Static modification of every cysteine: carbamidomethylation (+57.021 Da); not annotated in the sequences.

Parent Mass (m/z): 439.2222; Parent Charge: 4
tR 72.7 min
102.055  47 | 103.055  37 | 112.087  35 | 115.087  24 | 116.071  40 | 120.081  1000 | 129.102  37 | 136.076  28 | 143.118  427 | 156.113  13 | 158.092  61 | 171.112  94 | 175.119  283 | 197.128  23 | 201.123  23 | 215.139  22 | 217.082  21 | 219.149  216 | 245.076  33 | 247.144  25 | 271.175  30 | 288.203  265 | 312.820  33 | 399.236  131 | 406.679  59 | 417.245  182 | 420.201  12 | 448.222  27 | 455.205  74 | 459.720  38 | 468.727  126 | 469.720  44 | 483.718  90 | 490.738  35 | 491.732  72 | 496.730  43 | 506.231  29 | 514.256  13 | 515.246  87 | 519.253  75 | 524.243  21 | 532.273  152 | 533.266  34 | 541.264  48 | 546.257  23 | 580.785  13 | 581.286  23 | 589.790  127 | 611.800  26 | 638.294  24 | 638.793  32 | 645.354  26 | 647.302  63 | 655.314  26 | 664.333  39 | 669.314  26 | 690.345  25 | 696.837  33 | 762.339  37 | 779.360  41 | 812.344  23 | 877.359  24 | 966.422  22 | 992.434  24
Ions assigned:
175.119 y1
288.203 y2
417.245 y3
532.273 y4
645.354 y5
533.266 y13+++
611.800 b10++
669.314 b11++
158.092 y1-NH3
271.175 y2-NH3
399.236 y3-H2O
514.256 y4-H2O
515.246 y4-NH3
647.302 y11-NH3++
546.257 b9-H2O++
102.055 imm(E)
112.087 imm(R-NH3)
Rank 1: RRMHDLNDALDELR
P(correct): 0.90
Other possibilities: none
Modified residues: none
Elemental formula: C71H120N26O24S
Precursor mass error: -5.3 ppm
Matched intensity: 30%
Species: Mus musculus
Stretches of unproven order: R2-A9

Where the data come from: Derived from Mus musculus. Sample conditions: strain: C57BL/6J; material: hippocampus; time: 7 days after status epilepticus induction. Protein digestion was performed with trypsin. The instrument was Q Exactive.